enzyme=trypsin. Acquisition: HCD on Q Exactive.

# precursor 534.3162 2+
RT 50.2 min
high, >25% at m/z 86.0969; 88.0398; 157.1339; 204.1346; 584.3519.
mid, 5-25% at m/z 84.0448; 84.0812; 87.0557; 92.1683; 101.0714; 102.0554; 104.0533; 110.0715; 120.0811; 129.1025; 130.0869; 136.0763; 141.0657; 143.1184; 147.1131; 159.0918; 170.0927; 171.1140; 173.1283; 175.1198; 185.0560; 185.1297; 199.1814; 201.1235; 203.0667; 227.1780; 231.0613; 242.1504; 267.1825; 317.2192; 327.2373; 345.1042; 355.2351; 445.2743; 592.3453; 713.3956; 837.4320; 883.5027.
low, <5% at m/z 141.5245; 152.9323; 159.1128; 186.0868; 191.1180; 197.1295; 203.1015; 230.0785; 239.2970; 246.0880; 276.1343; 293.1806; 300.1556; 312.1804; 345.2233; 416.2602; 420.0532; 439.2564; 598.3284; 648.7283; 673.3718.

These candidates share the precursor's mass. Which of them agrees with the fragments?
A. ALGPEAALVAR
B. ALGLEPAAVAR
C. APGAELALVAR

The answer is B.

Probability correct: 99%
Matched peaks: immonium E-H2O = 84.0448 | immonium L/I = 86.0969 | immonium E = 102.0554 | int(LG-CO) = 143.1184 | a2 = 157.1339 | int(LG) = 171.1140 | y1 = 175.1198 | b2 = 185.1297 | b3 = 242.1504 | int(GLE) = 300.1556 | a4 = 327.2373 | y3 = 345.2233 | b4 = 355.2351 | y4 = 416.2602 | y6 = 584.3519 | y7 = 713.3956 | y9 = 883.5027